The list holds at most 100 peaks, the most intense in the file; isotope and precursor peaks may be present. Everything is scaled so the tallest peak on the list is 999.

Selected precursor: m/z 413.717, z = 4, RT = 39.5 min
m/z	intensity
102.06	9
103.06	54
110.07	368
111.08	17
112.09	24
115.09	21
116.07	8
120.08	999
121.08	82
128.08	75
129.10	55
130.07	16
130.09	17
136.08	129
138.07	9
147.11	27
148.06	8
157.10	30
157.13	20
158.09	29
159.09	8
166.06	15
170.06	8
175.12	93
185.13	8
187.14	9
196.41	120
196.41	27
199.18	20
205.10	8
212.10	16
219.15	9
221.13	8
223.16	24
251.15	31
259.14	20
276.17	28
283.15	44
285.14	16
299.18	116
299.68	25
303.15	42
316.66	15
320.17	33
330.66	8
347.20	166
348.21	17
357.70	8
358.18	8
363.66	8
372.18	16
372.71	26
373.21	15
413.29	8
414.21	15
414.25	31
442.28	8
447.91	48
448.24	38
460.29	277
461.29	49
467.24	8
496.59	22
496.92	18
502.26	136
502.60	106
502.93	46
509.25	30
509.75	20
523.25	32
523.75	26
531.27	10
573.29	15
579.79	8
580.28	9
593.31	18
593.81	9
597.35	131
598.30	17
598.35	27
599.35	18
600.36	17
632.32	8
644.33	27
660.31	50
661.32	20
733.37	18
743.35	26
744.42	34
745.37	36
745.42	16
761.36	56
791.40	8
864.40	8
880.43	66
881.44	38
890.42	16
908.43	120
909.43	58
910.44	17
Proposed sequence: FYRPNETFHLATR
Posterior probability: 0.99
Chemical formula: C76H110N22O20; Calculated mass: 1650.8267 Da; Bond coverage: 9 of 12; Protein: Protein polybromo-1 (PBRM1, Q86U86); Species: Homo sapiens; Observed mass: 1650.839 Da; Residues whose order the peaks leave open: P4-T7
Ion assignments: 102.06 E immonium, 110.07 H immonium, 111.08 H immonium 13C, 112.09 R-17 immonium, 120.08 F immonium, 121.08 F immonium 13C, 136.08 Y immonium, 157.13 int(LA-28), 158.09 y1-17, 175.12 y1, 185.13 int(LA), 212.10 int(PN), 223.16 int(HL-28), 251.15 int(HL), 259.14 y2-17, 276.17 y2, 283.15 a2, 285.14 int(FH), 299.18 y5(2+), 299.68 y5(2+) 13C, 320.17 int(YR), 347.20 y3, 348.21 y3 13C, 372.71 y6(2+), 373.21 y6(2+) 13C, 442.28 y4-18, 447.91 y11(3+), 448.24 y11(3+) 13C, 460.29 y4, 461.29 y4 13C, 467.24 b3, 502.26 y12(3+), 502.60 y12(3+) 13C, 502.93 y12(3+) 13C2, 531.27 int(YRPN), 593.31 y10(2+), 593.81 y10(2+) 13C, 597.35 y5, 598.35 y5 13C, 599.35 y5 13C2, 744.42 y6, 745.42 y6 13C, 880.43 a7, 881.44 a7 13C, 890.42 b7-18, 908.43 b7, 909.43 b7 13C, 910.44 b7 13C2

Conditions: The sample was obtained from Homo sapiens. Conditions of this sample: strain: HEK293; material: cells; fraction: 13. Method used for fragmentation: HCD.